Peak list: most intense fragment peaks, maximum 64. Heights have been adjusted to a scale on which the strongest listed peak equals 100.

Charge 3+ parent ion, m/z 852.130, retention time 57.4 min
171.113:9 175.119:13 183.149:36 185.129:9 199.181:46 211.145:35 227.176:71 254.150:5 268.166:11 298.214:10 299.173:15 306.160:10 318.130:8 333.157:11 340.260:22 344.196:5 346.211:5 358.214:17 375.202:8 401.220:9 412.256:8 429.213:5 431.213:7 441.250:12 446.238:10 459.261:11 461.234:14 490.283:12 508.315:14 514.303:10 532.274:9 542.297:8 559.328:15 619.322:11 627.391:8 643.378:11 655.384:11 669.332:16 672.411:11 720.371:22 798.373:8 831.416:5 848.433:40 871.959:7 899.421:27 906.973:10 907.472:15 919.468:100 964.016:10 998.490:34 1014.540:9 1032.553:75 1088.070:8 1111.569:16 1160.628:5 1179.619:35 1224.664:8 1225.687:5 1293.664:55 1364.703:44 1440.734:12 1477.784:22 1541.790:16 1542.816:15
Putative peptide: VAPLFTLASITTDIIVTEHAN[Deamidated]QAK
Estimated confidence: strong
Not ruled out: VAPLFTLASITTDIIVTEHANQ[Deamidated]AK (very weak)
Formula: C115H188N28O37
Calculated mass: 2553.3690 Da
Explained intensity: 18%
Backbone bonds with an ion: 14 of 23
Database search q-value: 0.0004
Protein: Ceramide kinase (CERK, Q8TCT0)
Location: 154-177
Residues the ladder does not order: V1-A2, L4-L7, A8-I10, T12-D13, Q22-K24
Explained peaks under the best match:
mz,ion
346.211,y(3) +QAK
461.234,y(4) +N[Deamidated]
532.274,y(5) +A
669.332,y(6) +H
798.373,y(7) +E
899.421,y(8) +T
998.490,y(9) +V
1111.569,y(10) +I
1224.664,y(11) +I
1440.734,y(13) +TD
1541.790,y(14) +T
906.973,y(17) 2+ +ASI
171.113,b(2) +VA
268.166,b(3) +P
907.472,y(17) 2+ M+1

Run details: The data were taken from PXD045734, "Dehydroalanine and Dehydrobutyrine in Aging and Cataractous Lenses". Species of origin: Homo sapiens. Sample details: material: lens fiber cells; extract: urea-insoluble fraction. Cleavage enzyme: trypsin. Acquisition details: instrument Q Exactive, fragmentation HCD.